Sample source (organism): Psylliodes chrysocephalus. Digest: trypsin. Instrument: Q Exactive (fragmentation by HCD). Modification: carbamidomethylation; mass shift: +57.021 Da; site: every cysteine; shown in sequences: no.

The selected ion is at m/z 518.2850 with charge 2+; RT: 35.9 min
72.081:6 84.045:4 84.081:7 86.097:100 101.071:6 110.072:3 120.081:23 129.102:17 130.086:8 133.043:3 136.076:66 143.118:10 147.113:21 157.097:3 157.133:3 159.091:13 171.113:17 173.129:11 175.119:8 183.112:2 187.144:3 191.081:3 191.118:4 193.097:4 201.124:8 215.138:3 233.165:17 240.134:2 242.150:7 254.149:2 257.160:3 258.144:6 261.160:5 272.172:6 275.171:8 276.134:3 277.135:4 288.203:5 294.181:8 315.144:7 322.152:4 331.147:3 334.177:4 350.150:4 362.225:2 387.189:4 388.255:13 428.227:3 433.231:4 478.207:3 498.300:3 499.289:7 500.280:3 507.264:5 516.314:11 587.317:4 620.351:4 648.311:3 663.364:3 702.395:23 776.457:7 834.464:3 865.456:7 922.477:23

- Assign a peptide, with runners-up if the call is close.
  LGYWQLQK
Conf.: 0.99
Alternative assignments: nothing close

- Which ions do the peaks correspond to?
    84.045 immonium Q-NH3
  84.081 immonium K-NH3
  86.097 immonium L/I
  101.071 immonium Q
  129.102 y1-H2O
  130.086 y1-NH3
  136.076 immonium Y
  143.118 a2
  147.113 y1
  159.091 immonium W
  171.113 b2
  242.150 int(QL)
  257.160 y2-H2O
  258.144 y2-NH3
  275.171 y2
  315.144 int(WQ)
  322.152 int(YW-CO)
  334.177 b3
  350.150 int(YW)
  388.255 y3
  428.227 int(WQL)
  433.231 y6^2
  478.207 int(YWQ)
  498.300 y4-H2O
  499.289 y4-NH3
  516.314 y4
  648.311 b5
  702.395 y5
  865.456 y6
  922.477 y7

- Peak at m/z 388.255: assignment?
  m/z 388.255, ion y3, the last 3 residues (LQK), charge 1+.